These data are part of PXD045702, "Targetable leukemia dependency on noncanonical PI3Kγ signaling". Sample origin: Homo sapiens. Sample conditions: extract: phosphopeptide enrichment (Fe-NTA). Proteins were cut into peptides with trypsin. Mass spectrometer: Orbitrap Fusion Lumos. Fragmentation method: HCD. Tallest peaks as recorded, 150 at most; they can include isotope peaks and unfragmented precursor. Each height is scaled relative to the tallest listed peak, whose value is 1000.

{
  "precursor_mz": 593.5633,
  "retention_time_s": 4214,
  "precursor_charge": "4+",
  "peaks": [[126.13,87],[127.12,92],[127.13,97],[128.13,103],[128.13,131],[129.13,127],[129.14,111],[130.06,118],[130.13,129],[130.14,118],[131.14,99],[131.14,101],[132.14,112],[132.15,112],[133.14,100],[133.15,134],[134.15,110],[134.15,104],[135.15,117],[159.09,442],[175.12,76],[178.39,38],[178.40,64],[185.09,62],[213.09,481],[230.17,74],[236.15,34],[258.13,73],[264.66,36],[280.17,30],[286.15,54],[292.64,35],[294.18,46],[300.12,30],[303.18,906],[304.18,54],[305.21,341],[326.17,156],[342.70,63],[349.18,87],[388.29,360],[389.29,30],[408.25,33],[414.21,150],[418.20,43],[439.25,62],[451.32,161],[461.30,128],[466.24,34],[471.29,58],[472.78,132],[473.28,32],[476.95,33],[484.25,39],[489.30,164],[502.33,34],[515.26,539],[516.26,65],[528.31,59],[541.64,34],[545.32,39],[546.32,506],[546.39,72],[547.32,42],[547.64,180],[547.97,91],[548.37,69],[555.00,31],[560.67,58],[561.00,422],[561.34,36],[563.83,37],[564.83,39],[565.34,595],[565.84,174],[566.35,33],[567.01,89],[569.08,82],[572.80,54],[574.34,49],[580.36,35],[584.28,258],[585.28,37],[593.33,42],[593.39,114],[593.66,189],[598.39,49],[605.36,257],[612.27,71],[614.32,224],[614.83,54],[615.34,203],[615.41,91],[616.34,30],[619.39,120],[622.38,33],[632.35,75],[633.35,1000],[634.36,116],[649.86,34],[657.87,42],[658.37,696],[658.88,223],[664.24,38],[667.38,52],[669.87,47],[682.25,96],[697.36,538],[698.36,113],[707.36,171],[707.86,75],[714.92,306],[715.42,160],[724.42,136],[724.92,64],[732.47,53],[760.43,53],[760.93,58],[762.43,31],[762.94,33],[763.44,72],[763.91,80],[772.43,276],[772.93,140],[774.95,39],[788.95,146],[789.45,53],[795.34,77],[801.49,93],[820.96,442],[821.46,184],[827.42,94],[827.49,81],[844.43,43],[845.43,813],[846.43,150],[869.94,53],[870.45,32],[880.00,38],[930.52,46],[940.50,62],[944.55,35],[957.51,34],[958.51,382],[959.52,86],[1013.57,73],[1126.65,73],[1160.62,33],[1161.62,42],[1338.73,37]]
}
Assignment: [TMTpro]-PSGSPDLWK[TMTpro]LS[Phospho]PDQR
Probability: 0.99
Lower-ranked matches: none found
PTMs: a TMTpro tag on the N-terminus, a TMTpro tag on K9 and phosphorylation on S11
Precursor error: +0.5 ppm
Intensity explained: 76%
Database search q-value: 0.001
From protein: Chromosome alignment-maintaining phosphoprotein 1 (CHAMP1, Q96JM3)
Precursor neutral mass: 2370.224 Da
Annotated peaks: tag reporter = 126.13 | tag reporter = 127.12 | tag reporter = 127.13 | tag reporter = 128.13 | tag reporter = 128.13 | tag reporter = 129.13 | tag reporter = 129.14 | tag reporter = 130.13 | tag reporter = 130.14 | tag reporter = 131.14 | tag reporter = 131.14 | tag reporter = 132.14 | tag reporter = 132.15 | tag reporter = 133.14 | tag reporter = 133.15 | tag reporter = 134.15 | tag reporter = 134.15 | tag reporter = 135.15 | imm(W) = 159.09 | y(1) = 175.12 | internal SP = 185.09 | internal PD = 213.09 | y(4) 2+ = 258.13 | y(2)-NH3 = 286.15 | y(5)-H3PO4 2+ = 292.64 | internal SPD = 300.12 | y(2) = 303.18 | y(2) M+1 = 304.18 | tag ion = 305.21 | internal PDL = 326.17 | y(6)-H3PO4 2+ = 349.18 | y(3) = 418.20 | a(2) = 461.30 | b(2)-H2O = 471.29 | b(2) = 489.30 | y(4) = 515.26 | y(4) M+1 = 516.26 | b(3)-H2O = 528.31 | b(3) = 546.32 | internal K[TMTpro]L = 546.39 | b(3) M+1 = 547.32 | y(7)-H3PO4 2+ = 565.34 | y(7)-H3PO4 2+ M+1 = 565.84 | y(5)-H3PO4 = 584.28 | y(5)-H3PO4 M+1 = 585.28 | a(4) = 605.36 | y(7) 2+ = 614.32 | y(7) 2+ M+1 = 614.83 | b(4)-H2O = 615.34 | b(4)-H2O M+1 = 616.34 | internal WK[TMTpro] = 619.39 | b(4) = 633.35 | b(4) M+1 = 634.36 | y(8)-H3PO4 2+ = 658.37 | y(8)-H3PO4 2+ M+1 = 658.88 | y(5)-H2O = 664.24 | y(5) = 682.25 | y(6)-H3PO4 = 697.36 | y(6)-H3PO4 M+1 = 698.36 | y(8) 2+ = 707.36 | y(8) 2+ M+1 = 707.86 | y(9)-H3PO4 2+ = 714.92 | y(9)-H3PO4 2+ M+1 = 715.42 | internal LWK[TMTpro] = 732.47 | y(9) 2+ = 763.91 | y(10)-H3PO4 2+ = 772.43 | y(10)-H3PO4 2+ M+1 = 772.93 | b(9) 2+ = 788.95 | b(9) 2+ M+1 = 789.45 | y(6) = 795.34 | y(11)-H3PO4 2+ = 820.96 | y(11)-H3PO4 2+ M+1 = 821.46 | b(6)-H2O = 827.42 | b(6) = 845.43 | b(6) M+1 = 846.43 | y(11) 2+ = 869.94 | y(11) 2+ M+1 = 870.45 | b(11)-H3PO4 2+ = 880.00 | a(7) = 930.52 | b(7)-H2O = 940.50 | internal PDLWK[TMTpro] = 944.55 | b(7) = 958.51 | b(7) M+1 = 959.52